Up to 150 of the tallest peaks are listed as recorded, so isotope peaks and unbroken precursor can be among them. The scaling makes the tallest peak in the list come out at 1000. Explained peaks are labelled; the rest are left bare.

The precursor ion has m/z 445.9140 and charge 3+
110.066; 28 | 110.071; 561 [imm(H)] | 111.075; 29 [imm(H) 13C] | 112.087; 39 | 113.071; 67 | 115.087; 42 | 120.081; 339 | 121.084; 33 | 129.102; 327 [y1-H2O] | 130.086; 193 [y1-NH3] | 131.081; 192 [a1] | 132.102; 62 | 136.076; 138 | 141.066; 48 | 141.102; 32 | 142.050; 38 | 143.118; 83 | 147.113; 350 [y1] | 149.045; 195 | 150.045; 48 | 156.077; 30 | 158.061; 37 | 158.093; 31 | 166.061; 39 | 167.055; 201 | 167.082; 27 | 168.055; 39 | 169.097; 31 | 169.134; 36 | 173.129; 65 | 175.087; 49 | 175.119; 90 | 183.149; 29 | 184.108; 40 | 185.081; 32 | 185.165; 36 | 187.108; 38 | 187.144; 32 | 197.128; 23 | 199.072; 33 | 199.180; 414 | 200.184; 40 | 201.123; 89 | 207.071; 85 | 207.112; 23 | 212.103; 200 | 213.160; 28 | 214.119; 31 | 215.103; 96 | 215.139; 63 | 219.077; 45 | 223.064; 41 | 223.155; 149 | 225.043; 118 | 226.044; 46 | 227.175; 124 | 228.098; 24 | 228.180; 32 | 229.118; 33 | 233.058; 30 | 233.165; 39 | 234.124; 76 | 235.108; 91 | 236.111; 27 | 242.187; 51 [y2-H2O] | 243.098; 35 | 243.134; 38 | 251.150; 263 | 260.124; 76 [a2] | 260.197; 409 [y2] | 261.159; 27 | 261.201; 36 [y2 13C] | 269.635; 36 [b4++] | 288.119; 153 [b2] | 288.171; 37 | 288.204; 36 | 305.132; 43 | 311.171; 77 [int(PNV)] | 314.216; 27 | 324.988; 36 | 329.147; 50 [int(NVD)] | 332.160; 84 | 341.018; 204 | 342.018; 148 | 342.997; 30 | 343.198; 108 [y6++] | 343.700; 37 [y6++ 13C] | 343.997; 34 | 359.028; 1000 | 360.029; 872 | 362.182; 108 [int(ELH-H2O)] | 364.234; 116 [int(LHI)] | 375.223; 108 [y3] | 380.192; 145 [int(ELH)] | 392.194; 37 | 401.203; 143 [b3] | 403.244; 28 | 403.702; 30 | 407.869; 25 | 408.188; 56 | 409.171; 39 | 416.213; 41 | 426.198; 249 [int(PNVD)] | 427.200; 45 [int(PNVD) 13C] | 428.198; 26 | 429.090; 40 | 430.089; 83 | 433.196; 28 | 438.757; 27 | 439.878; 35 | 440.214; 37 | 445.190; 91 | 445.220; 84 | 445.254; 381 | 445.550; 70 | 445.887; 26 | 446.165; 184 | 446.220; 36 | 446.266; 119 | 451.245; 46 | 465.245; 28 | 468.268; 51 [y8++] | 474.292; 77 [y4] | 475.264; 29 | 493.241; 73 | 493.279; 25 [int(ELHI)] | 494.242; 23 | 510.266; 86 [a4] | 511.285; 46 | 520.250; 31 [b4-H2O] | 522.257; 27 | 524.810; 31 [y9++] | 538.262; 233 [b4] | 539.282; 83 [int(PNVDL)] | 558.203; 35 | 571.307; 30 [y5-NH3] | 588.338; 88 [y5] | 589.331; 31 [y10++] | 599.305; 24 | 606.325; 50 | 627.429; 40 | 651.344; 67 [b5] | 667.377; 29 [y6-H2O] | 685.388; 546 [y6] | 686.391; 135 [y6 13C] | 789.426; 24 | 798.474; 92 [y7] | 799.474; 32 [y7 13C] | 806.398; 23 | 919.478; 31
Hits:
- [+57.0215]-TELHIPNVDLK: moderate

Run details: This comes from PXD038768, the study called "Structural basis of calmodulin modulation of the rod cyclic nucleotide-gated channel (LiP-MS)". The specimen is from Bos taurus. Recorded for this sample: material: rod outer segment membranes. The digesting enzyme was trypsin. The mass spectrometer used was Orbitrap Exploris 480, with HCD as the fragmentation method.